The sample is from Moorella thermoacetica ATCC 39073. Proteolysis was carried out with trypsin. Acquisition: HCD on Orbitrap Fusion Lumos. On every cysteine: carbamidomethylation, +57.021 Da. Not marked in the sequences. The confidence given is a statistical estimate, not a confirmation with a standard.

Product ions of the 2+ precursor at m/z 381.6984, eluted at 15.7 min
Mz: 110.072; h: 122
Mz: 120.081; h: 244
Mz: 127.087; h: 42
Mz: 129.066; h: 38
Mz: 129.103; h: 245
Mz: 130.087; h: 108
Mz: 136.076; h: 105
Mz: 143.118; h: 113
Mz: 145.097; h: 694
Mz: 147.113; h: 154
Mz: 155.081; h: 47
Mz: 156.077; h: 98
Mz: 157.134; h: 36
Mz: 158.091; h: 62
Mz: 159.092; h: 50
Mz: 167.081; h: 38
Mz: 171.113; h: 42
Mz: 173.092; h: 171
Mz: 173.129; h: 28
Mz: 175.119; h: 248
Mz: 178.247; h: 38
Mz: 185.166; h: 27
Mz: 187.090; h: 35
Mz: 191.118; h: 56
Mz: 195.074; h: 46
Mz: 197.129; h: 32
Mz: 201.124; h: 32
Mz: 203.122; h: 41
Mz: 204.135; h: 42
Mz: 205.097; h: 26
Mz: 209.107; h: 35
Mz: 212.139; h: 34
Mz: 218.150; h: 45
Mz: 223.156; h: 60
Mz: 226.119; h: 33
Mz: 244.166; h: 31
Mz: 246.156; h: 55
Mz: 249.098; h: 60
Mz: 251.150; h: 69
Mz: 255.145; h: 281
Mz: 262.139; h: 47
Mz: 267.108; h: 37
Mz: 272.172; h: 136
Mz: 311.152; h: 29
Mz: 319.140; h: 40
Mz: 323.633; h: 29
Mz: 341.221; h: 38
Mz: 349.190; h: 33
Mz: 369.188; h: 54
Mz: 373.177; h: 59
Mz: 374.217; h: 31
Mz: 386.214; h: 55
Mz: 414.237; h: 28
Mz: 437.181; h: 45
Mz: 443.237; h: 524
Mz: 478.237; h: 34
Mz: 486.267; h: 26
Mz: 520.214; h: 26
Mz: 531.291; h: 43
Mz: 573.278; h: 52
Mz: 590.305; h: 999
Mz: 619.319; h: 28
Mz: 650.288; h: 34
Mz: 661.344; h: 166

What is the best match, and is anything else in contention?
1. TAFGNPR | secure, 99%

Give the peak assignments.
175.119,y1
272.172,y2
386.214,y3
443.237,y4
590.305,y5
661.344,y6
173.092,b2
158.091,y1-NH3
255.145,y2-NH3
369.188,y3-NH3
573.278,y5-NH3
155.081,b2-H2O
145.097,a2
205.097,int(FG)
319.140,int(FGN)
120.081,Imm-F

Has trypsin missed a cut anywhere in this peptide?
The peptide contains none.

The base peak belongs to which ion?
At m/z 590.305: y5, corresponding to the last 5 residues (FGNPR), charge 1+.

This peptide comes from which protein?
DNA repair protein RadA (radA, Q2RFL7), residues 331 to 337 (not unique: other genes encoding it, 1).

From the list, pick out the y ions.
y1, y2, y3, y4, y5 and y6.